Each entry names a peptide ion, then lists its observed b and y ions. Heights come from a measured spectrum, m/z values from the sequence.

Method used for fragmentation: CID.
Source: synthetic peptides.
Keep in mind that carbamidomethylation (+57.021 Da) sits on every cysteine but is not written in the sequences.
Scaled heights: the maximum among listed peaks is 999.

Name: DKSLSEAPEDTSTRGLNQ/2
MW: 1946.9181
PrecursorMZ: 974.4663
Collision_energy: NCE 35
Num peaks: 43
331.1612 12 b3
374.2034 2 y3
431.2249 4 y4
444.2453 36 b4
479.2298 6 b9(2+)
496.2438 14 y9(2+)
531.2773 25 b5
560.7651 2 y10(2+)
587.2672 19 b11(2+)
587.3260 19 y5
609.2914 15 y11(2+)
660.3199 69 b6
681.3070 2 b13(2+)
688.3737 39 y6
709.3313 3 y13(2+)
731.3570 211 b7
752.8474 8 y14(2+)
759.3575 23 b14(2+)
775.4057 67 y7
809.3893 11 y15(2+)
828.4098 36 b8
844.4103 106 b16(2+)
852.9054 14 y16(2+)
876.4534 327 y8
901.4318 237 b17(2+)
916.9529 253 y17(2+)
957.4524 179 b9
991.4803 78 y9
1072.4794 210 b10
1120.5229 28 y10
1173.5270 33 b11
1217.5757 999 y11
1260.5590 15 b12
1288.6128 355 y12
1361.6067 8 b13
1417.6554 95 y13
1504.6874 176 y14
1517.7078 17 b14
1574.7292 6 b15
1617.7715 41 y15
1687.8134 29 b16
1704.8035 48 y16
1801.8562 1 b17

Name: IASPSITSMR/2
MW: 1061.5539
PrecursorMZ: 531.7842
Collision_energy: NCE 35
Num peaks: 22
175.1190 20 y1
185.1284 149 b2
272.1605 194 b3
304.1653 2 y5(2+)
306.1594 8 y2
347.6812 12 y6(2+)
369.2133 6 b4
393.1915 35 y3
396.2076 269 y7(2+)
439.7237 999 y8(2+)
456.2453 38 b5
475.2422 11 y9(2+)
494.2391 106 y4
569.3293 38 b6
607.3232 31 y5
670.3770 11 b7
694.3552 46 y6
757.4091 7 b8
791.4080 566 y7
878.4400 644 y8
888.4495 14 b9
949.4772 64 y9

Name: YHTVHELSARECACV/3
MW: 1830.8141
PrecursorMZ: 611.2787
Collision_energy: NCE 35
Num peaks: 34
251.1264 8 b4(2+)
278.1169 90 y2
301.1295 65 b2
319.6559 22 b5(2+)
349.1540 50 y3
384.1772 89 b6(2+)
402.1772 17 b3
433.1864 21 y7(2+)
440.7192 112 b7(2+)
484.2352 52 b8(2+)
501.2456 67 b4
509.1847 68 y4
533.2444 81 y9(2+)
597.7657 120 y10(2+)
597.8044 120 b10(2+)
638.2272 42 y5
638.3045 42 b5
662.3256 55 b11(2+)
666.2952 23 y11(2+)
742.3410 141 b12(2+)
766.3532 194 y13(2+)
767.3471 70 b6
777.8596 999 b13(2+)
794.3284 33 y6
857.8749 692 b14(2+)
865.3655 37 y7
880.4312 14 b7
952.3975 54 y8
967.4632 15 b8
1038.5004 6 b9
1065.4816 21 y9
1194.5242 3 y10
1194.6014 3 b10
1323.6440 2 b11

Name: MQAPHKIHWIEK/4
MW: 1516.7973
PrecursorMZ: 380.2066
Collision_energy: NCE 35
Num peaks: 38
147.1128 46 y1
195.1234 3 y3(2+)
231.7882 4 b6(3+)
238.1308 1 y5(3+)
260.1064 103 b2
269.4829 12 b7(3+)
275.8254 19 y6(3+)
276.1554 19 y2
283.1312 34 b5(2+)
288.1630 96 y4(2+)
315.1692 25 b8(3+)
318.5237 21 y7(3+)
331.1435 34 b3
356.6925 27 y5(2+)
364.2101 326 y8(3+)
389.2395 46 y3
396.5610 110 y9(3+)
403.7207 16 b7(2+)
413.2345 44 y6(2+)
414.8903 63 b10(3+)
420.2400 999 y10(3+)
428.1962 8 b4
462.9262 732 y11(3+)
472.2502 97 b8(2+)
477.2820 121 y7(2+)
545.8115 74 y8(2+)
565.2551 25 b5
565.2899 25 b9(2+)
575.3188 54 y4
594.3378 267 y9(2+)
621.8318 40 b10(2+)
629.8564 45 y10(2+)
686.3531 9 b11(2+)
693.8857 1 y11(2+)
712.3777 11 y5
806.4341 1 b7
825.4617 8 y6
953.5567 4 y7

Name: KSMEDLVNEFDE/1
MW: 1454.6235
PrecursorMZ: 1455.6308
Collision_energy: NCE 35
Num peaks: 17
410.1558 2 y3
476.2173 21 b4
539.1984 6 y4
591.2443 129 b5
653.2413 26 y5
704.3284 99 b6
752.3098 21 y6
803.3968 403 b7
865.3938 61 y7
917.4397 113 b8
980.4207 24 y8
1046.4823 340 b9
1109.4634 13 y9
1193.5507 440 b10
1240.5038 20 y10
1308.5776 999 b11
1327.5359 40 y11